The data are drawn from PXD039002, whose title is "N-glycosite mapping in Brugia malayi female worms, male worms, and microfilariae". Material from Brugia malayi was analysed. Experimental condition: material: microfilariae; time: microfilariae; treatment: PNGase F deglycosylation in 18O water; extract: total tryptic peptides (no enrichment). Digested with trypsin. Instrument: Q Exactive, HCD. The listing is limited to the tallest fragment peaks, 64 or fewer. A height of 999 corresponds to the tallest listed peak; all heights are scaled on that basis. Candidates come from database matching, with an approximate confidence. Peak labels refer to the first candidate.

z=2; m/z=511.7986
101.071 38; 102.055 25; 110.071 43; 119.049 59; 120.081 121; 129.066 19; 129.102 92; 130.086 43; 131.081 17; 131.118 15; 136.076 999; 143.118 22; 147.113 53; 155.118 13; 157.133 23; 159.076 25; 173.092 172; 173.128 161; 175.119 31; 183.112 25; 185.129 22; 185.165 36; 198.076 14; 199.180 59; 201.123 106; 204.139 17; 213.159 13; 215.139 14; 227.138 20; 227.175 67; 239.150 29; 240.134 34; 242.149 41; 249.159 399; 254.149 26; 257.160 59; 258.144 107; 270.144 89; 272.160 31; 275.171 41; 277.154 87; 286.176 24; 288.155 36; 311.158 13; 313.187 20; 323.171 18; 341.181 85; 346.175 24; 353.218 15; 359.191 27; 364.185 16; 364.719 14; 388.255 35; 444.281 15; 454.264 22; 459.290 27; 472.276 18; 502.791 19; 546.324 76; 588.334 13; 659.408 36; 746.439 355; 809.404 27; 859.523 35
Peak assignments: 101.071 -> Q immonium | 129.102 -> y1-H2O | 130.086 -> y1-NH3 | 131.081 -> internal SA-CO | 136.076 -> Y immonium | 147.113 -> y1 | 157.133 -> internal AL-CO | 159.076 -> internal SA | 173.128 -> internal LS-CO | 183.112 -> internal LS-H2O | 185.129 -> internal AL | 201.123 -> internal LS | 242.149 -> internal LQ | 249.159 -> a2 | 254.149 -> internal LSA-H2O | 257.160 -> y2-H2O | 258.144 -> y2-NH3 | 270.144 -> internal SLS-H2O | 272.160 -> internal LSA | 275.171 -> y2 | 277.154 -> b2 | 288.155 -> internal SLS | 313.187 -> internal ALQ | 346.175 -> b3-H2O | 359.191 -> internal SLSA | 364.185 -> b3 | 364.719 -> y7-H2O^2+ | 388.255 -> y3 | 459.290 -> y4 | 502.791 -> parent-H2O^2+ | 546.324 -> y5 | 659.408 -> y6 | 746.439 -> y7 | 859.523 -> y8
Call: YLSLSALQK
How sure: 0.99
Could also be: none
Chemical formula: C47H79N11O14
Theoretical neutral mass: 1021.5808 Da
Precursor mass error: +1.8 ppm
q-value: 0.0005
Residues the ladder does not order: none